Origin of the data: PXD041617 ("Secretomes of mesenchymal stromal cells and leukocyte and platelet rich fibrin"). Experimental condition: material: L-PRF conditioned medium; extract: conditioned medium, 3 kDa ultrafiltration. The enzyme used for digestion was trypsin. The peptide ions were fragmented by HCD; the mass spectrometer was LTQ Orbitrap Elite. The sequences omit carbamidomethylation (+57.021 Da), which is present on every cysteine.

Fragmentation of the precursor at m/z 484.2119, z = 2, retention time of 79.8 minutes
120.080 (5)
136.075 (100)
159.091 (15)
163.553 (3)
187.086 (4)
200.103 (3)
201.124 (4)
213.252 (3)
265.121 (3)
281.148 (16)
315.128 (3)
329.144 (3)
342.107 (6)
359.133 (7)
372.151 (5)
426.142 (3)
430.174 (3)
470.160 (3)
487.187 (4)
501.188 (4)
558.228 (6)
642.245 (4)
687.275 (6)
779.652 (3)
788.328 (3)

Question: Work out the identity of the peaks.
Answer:
mz,ion
136.075,imm. Y
159.091,imm. W
200.103,int AGA
281.148,y2
315.128,int DAGA
329.144,int AGAE
359.133,b3
430.174,b4
487.187,b5
558.228,b6
687.275,b7

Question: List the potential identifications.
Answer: WGDAGAEYV, 0.99

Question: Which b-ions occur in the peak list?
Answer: b3, b4, b5, b6 and b7.